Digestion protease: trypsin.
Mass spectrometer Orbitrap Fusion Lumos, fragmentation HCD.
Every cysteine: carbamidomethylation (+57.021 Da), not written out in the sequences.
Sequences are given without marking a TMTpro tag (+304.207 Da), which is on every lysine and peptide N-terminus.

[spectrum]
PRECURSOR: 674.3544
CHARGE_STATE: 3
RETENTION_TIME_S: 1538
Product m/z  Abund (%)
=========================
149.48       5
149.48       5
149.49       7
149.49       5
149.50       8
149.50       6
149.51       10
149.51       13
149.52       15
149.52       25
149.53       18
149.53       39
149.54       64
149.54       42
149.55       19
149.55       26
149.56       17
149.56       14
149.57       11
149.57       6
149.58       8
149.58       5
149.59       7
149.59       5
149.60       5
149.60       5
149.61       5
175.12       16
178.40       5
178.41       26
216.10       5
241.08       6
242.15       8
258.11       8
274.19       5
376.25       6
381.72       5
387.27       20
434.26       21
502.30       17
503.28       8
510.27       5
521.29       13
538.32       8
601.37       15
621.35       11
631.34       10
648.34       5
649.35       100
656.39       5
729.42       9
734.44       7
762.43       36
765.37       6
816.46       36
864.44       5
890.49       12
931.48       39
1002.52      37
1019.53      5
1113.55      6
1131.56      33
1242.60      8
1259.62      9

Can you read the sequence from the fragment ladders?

Taking the precursor at m/z 674.3544 with its charge of 3+, we get a neutral mass of 2020.041 Da.

Series: y; read from: C-terminus; start: water plus a proton (19.018):
y1 175.12: +156.10 = R
y2 274.19: +99.07 = V
y3 387.27: +113.08 = L/I
y4 502.30: +115.03 = D
y5 601.37: +99.07 = V
y6 729.42: +128.05 = Q
y7 816.46: +87.04 = S
y8 931.48: +115.02 = D
y9 1002.52: +71.04 = A
y10 1131.56: +129.04 = E
y11 1259.62: +128.06 = Q
End of the y ladder to MH+: 761.43 = residues not identified by this step

b series read N-terminus first; origin at a proton (1.007):
b1 434.26: +433.25 = E with the terminal +304.21
b2 521.29: +87.03 = S
b3 649.35: +128.06 = Q
b4 762.43: +113.08 = L/I
b5 890.49: +128.06 = Q
b6 1019.53: +129.04 = E

matched_peptide = ESQLQEADSQVDLVR; calculated_mass = 2020.040 Da. Caveat: nothing in these steps tells L from I.

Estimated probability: 99%
Fragment ions: {"175.12": "y1", "216.10": "internal SQ", "242.15": "internal QL", "258.11": "internal QE", "274.19": "y2", "387.27": "y3", "434.26": "b1", "502.30": "y4", "503.28": "b2-H2O", "521.29": "b2", "601.37": "y5", "621.35": "a3", "631.34": "b3-H2O", "649.35": "b3", "729.42": "y6", "734.44": "a4", "762.43": "b4", "816.46": "y7", "890.49": "b5", "931.48": "y8", "1002.52": "y9", "1019.53": "b6", "1113.55": "y10-H2O", "1131.56": "y10", "1242.60": "y11-NH3", "1259.62": "y11"}